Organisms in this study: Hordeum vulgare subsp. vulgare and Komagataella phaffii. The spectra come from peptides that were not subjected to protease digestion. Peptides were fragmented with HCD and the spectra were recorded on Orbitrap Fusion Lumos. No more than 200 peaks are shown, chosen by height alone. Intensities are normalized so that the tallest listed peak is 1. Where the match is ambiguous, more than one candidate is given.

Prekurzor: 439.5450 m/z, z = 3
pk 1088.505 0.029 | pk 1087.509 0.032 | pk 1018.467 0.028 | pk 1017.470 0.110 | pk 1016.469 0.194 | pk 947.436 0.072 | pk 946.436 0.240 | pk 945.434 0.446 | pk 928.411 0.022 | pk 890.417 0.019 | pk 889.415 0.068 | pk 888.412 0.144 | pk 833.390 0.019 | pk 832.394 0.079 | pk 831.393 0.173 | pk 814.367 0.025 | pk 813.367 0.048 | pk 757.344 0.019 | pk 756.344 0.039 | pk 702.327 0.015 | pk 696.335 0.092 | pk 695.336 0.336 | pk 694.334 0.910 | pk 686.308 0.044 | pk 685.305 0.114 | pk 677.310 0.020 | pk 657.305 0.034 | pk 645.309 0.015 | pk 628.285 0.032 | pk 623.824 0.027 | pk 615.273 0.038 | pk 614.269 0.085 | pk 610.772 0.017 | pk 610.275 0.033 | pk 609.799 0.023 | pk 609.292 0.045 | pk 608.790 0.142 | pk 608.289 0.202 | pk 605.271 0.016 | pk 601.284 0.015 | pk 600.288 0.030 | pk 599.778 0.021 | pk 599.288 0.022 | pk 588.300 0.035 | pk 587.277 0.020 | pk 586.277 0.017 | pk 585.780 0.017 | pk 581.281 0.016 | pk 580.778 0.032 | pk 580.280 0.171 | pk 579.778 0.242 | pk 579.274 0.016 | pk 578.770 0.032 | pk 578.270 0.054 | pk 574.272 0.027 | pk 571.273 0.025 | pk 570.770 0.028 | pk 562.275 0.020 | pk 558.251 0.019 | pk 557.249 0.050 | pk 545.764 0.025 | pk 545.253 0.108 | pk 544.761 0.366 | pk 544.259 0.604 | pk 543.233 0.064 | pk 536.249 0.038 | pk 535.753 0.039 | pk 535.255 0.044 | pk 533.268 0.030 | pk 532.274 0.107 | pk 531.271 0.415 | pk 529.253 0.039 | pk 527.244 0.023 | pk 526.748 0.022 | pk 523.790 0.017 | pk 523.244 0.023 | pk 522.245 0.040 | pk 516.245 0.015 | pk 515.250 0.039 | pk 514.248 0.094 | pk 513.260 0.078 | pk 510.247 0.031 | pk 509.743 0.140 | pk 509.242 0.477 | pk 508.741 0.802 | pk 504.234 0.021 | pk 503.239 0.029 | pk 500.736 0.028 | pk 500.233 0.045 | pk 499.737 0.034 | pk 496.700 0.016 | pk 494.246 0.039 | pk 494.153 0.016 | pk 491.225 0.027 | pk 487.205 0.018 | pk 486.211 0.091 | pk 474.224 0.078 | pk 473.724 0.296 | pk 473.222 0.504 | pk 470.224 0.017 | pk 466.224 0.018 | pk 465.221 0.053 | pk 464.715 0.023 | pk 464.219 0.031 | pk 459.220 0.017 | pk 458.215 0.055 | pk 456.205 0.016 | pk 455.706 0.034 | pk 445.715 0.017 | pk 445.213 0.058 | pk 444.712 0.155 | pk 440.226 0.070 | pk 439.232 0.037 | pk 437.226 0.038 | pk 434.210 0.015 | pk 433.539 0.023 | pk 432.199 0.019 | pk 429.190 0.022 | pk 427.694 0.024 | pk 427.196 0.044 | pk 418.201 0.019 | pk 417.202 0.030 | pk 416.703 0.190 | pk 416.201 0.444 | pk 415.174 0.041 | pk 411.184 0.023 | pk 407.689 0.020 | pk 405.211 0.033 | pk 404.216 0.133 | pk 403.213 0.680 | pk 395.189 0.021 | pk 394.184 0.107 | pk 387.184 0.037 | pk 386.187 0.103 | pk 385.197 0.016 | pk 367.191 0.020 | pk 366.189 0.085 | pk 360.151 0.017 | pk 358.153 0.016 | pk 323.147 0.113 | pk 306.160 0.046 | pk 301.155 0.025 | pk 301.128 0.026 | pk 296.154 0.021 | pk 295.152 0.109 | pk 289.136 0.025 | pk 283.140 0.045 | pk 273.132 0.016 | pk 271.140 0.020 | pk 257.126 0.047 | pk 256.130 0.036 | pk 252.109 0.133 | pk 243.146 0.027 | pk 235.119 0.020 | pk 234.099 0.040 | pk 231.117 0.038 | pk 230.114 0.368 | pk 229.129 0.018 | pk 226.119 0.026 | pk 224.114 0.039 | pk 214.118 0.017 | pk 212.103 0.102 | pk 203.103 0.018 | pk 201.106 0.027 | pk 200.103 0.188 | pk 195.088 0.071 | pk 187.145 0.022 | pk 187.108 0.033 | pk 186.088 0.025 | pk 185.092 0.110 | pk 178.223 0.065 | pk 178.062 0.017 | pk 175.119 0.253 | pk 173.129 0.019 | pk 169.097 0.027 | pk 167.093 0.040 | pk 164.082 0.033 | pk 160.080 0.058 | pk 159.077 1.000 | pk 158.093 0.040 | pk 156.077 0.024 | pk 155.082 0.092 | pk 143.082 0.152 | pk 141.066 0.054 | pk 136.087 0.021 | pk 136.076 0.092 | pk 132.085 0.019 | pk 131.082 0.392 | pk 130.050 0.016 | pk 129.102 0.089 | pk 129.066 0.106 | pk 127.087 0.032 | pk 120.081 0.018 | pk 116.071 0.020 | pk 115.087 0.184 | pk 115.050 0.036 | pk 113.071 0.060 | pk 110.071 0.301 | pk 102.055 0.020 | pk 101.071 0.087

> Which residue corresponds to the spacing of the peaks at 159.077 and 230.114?
Peak-to-peak difference 71.037; matches alanine (A), residue mass 71.037.

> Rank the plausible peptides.
TGAAAGGHYQPMR
Conf.: 99%
Could also be: none found

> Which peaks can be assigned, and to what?
m/z 175.119: y1
m/z 306.160: y2
m/z 403.213: y3
m/z 531.271: y4
m/z 694.334: y5
m/z 831.393: y6
m/z 416.201: y6++
m/z 888.412: y7
m/z 444.712: y7++
m/z 945.434: y8
m/z 473.222: y8++
m/z 1016.469: y9
m/z 508.741: y9++
m/z 1087.509: y10
m/z 544.259: y10++
m/z 579.778: y11++
m/z 608.289: y12++
m/z 159.077: b2
m/z 230.114: b3
m/z 158.093: y1-NH3
m/z 289.136: y2-NH3
m/z 386.187: y3-NH3
m/z 513.260: y4-H2O
m/z 514.248: y4-NH3
m/z 677.310: y5-NH3
m/z 407.689: y6-NH3++
m/z 928.411: y8-NH3
m/z 500.233: y9-NH3++
m/z 599.778: y12-NH3++
m/z 141.066: b2-H2O
m/z 212.103: b3-H2O
m/z 283.140: b4-H2O
m/z 131.082: a2
m/z 433.539: precursor-H2O+++
m/z 115.050: int. GG
m/z 115.087: int. AA-CO
m/z 129.066: int. GA
m/z 143.082: int. AA
m/z 167.093: int. GH-CO
m/z 186.088: int. AGG
m/z 195.088: int. GH
m/z 200.103: int. GAA
m/z 214.118: int. AAA
m/z 226.119: int. QP
m/z 252.109: int. GGH
m/z 257.126: int. AAGG
m/z 271.140: int. GAAA
m/z 301.128: int. HY
m/z 323.147: int. AGGH
m/z 358.153: int. GHY
m/z 415.174: int. GGHY
m/z 429.190: int. HYQ
m/z 486.211: int. GHYQ
m/z 101.071: imm(Q)
m/z 110.071: imm(H)
m/z 136.076: imm(Y)
m/z 132.085: a2 M+1
m/z 160.080: b2 M+1
m/z 201.106: int. GAA M+1
m/z 231.117: b3 M+1
m/z 404.216: y3 M+1
m/z 416.703: y6++ M+1
m/z 417.202: y6++ M+2
m/z 445.213: y7++ M+1
m/z 445.715: y7++ M+2
m/z 473.724: y8++ M+1
m/z 474.224: y8++ M+2
m/z 500.736: y9-NH3++ M+1
m/z 509.242: y9++ M+1
m/z 509.743: y9++ M+2
m/z 510.247: y9++ M+3
m/z 515.250: y4-NH3 M+1
m/z 532.274: y4 M+1
m/z 544.761: y10++ M+1
m/z 580.280: y11++ M+1
m/z 580.778: y11++ M+2
m/z 581.281: y11++ M+3
m/z 608.790: y12++ M+1
m/z 609.292: y12++ M+2
m/z 609.799: y12++ M+3
m/z 695.336: y5 M+1
m/z 696.335: y5 M+2
m/z 832.394: y6 M+1
m/z 833.390: y6 M+2
m/z 889.415: y7 M+1
m/z 890.417: y7 M+2
m/z 946.436: y8 M+1
m/z 947.436: y8 M+2
m/z 1017.470: y9 M+1
m/z 1018.467: y9 M+2
m/z 1088.505: y10 M+1

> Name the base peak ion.
That's b2 at m/z 159.077, in other words the first 2 residues (TG), charge 1+.

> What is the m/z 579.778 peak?
m/z 579.778: y11++, the last 11 residues (AAAGGHYQPMR), charge 2+.

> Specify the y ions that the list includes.
y1, y2, y3, y4, y5, y6, y7, y8, y9, y10, y11 and y12.

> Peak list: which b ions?
b2 and b3.